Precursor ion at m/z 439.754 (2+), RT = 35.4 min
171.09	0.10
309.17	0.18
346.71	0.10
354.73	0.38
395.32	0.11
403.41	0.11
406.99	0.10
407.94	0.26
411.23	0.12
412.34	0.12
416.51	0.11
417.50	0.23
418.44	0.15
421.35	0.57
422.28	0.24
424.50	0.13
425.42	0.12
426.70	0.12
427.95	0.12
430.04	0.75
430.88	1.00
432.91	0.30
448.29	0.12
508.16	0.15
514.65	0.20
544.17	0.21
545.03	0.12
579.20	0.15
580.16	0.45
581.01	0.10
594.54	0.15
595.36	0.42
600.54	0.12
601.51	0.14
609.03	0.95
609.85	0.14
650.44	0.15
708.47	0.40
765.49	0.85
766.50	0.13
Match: LGLM(+15.99)TSIK
Match confidence: 0.95
Modified residues: oxidation on M4 | Theoretical neutral mass: 877.4943 Da | Explained intensity: 33% | Bonds covered: 4 of 7 | Protein match: Cell wall binding protein cwp13 (cwp13, Q186V9) | Position in protein: 94-101 | Species: Clostridioides difficile | Neutral mass: 877.493 Da | Residues the ladder does not order: T5-K8
Peaks accounted for: {"448.29": "y4", "595.36": "y5", "708.47": "y6", "354.73": "y6++", "765.49": "y7", "171.09": "b2", "430.88": "p-H2O++", "766.50": "y7 iso1"}

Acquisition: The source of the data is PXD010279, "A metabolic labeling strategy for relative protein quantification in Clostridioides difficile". Source species: Clostridioides difficile 630. Conditions of this sample: strain: 630Δerm; material: cells; extract: cytosolic protein fraction; medium: brain heart infusion (BHI) complex medium; time: early stationary phase; internal standard: 15N-labelled cells grown on 15N-CDCM. Peptides were generated by digestion with trypsin. Mass spectrometer LTQ Orbitrap Velos, fragmentation CID. Low-resolution MS/MS; allow 0.5 m/z on fragment masses.